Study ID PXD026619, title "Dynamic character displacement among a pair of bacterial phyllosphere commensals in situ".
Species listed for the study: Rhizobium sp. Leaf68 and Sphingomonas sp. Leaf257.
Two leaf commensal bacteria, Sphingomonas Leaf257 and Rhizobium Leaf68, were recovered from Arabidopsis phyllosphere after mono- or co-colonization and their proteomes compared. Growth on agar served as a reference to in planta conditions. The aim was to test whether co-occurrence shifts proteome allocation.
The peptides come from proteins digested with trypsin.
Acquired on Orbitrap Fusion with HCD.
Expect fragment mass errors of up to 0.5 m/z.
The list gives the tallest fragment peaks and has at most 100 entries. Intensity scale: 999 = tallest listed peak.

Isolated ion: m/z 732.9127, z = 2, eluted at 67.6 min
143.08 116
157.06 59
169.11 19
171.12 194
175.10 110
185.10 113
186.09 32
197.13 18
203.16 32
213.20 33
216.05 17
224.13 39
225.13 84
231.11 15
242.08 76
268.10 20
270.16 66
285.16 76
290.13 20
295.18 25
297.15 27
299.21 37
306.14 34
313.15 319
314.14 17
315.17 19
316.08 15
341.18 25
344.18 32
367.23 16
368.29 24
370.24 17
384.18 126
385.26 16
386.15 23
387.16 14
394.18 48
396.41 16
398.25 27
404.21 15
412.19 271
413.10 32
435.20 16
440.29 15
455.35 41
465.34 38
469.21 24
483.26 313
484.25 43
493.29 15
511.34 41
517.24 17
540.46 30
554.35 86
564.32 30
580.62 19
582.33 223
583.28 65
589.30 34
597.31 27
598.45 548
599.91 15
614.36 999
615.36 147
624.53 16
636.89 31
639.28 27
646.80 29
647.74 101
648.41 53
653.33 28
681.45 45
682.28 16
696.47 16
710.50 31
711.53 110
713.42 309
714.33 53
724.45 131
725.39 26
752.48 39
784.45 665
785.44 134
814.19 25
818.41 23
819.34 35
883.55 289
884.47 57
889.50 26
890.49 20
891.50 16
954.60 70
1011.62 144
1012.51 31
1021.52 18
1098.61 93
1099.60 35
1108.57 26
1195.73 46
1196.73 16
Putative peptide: GIVPSGAVAVPLNDR [high]
Precursor error: +0.8 ppm; Share of listed intensity explained: 66%; From protein: Outer membrane protein transport protein (N4G62_05460, A0ABU5LNF4)
Identified fragments: y5 (614.36); y7 (784.45); y12(2+) (598.45); a6 (483.26); y6 (713.42); y8 (883.55); b7 (582.33); b2 (171.12); y5 iso1 (615.36); y10 (1011.62); y7 iso1 (785.44); a2 (143.08); y1 (175.10); y13(2+) (647.74); y11 (1098.61); a7 (554.35); y9 (954.60); b3 (270.16); b7 iso1 (583.28); y1-18 (157.06); y8 iso1 (884.47); y6 iso1 (714.33); y12 (1195.73); b8 (681.45); b6 (511.34); b9 (752.48); y11 iso1 (1099.60); y10 iso1 (1012.51); b7-18 (564.32); y5-17 (597.31); y3-18 (386.15); y2 (290.13); b8 iso1 (682.28); y12 iso1 (1196.73); y3 (404.21)